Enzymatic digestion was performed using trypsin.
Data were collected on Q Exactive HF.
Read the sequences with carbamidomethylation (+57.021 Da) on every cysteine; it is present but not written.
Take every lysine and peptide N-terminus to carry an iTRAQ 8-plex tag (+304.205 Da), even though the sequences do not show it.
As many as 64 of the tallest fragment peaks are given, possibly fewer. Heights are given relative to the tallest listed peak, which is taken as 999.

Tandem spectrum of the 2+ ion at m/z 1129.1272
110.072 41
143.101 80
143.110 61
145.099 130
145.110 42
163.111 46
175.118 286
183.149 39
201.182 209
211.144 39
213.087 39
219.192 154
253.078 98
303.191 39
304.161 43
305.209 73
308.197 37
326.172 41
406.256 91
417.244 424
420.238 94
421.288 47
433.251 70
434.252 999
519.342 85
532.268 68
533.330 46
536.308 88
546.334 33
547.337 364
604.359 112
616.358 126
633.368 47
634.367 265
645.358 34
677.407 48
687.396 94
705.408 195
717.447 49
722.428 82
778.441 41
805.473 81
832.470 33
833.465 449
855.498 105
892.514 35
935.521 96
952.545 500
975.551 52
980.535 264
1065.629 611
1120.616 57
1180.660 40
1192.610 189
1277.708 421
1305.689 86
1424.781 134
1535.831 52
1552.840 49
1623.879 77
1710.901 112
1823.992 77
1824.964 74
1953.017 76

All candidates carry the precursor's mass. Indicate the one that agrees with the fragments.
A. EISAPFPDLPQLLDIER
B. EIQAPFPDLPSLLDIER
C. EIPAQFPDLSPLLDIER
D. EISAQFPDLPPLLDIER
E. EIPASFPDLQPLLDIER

Answer D: EISAQFPDLPPLLDIER. A count of matched b and y ions gives 13 for A, 9 for B, 10 for C, 23 for D and 10 for E.

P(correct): 0.99
Interpreted peaks:
- y1, 175.118
- internal-LP-CO, 183.149
- internal-LP, 211.144
- internal-PD, 213.087
- y2, 304.161
- internal-LPP, 308.197
- internal-PDL, 326.172
- a1, 406.256
- y3, 417.244
- b1, 434.252
- a2, 519.342
- y4, 532.268
- internal-PPLLD, 536.308
- b2, 547.337
- b3-H2O, 616.358
- b3, 634.367
- y5, 645.358
- b4-H2O, 687.396
- b4, 705.408
- a5, 805.473
- b5, 833.465
- y7, 855.498
- y8-NH3, 935.521
- y8, 952.545
- b6, 980.535
- y9, 1065.629
- parent-NH3++, 1120.616
- y10, 1180.660
- b8, 1192.610
- y11, 1277.708
- b9, 1305.689
- y12, 1424.781
- y13-NH3, 1535.831
- y13, 1552.840
- y14, 1623.879
- y15, 1710.901
- y16, 1823.992